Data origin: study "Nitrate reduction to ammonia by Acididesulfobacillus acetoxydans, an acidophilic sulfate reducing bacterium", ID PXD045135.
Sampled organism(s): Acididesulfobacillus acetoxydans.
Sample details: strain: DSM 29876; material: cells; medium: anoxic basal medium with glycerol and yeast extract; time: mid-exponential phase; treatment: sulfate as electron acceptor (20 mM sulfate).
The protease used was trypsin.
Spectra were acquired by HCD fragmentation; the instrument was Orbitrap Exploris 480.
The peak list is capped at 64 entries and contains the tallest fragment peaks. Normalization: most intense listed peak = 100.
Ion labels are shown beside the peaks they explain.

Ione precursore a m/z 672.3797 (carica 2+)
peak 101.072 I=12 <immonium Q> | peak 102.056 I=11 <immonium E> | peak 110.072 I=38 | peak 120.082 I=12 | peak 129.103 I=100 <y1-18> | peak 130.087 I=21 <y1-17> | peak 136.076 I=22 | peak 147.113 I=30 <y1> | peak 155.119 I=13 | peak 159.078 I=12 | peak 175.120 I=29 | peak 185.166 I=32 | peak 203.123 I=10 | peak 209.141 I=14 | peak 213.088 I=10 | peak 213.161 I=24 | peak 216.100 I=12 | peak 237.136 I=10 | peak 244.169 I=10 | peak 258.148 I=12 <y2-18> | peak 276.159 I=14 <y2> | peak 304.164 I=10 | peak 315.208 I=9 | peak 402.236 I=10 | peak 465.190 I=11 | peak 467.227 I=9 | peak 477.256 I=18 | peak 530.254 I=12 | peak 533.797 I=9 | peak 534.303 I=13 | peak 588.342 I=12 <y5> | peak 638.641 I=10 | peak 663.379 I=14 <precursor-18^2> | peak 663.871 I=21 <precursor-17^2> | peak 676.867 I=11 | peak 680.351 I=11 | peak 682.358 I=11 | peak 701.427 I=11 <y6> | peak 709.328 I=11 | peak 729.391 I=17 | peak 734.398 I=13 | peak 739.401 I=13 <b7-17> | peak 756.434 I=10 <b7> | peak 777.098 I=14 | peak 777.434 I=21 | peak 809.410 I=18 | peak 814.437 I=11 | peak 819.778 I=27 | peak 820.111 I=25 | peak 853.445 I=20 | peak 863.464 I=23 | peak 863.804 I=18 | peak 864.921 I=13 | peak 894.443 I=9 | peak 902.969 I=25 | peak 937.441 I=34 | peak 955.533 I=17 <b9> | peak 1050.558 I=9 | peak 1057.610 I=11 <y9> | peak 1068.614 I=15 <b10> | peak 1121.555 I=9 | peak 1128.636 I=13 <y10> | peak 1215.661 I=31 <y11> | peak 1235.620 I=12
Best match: KSAENLLQAIEK - 90%
Mods: none
Formula: C58H102N16O20
Monoisotopic mass: 1342.7456 Da
Precursor error: -0.6 ppm
Intensity explained: 34%
Cleavages seen: 8 of 11
From protein: DNA ligase (ligA, A0A8S0XZ62)
Protein positions: 521-532
Organism: Acididesulfobacillus acetoxydans
Neutral mass: 1342.745 Da
Order not shown by the fragments: E4-L6, Q8-A9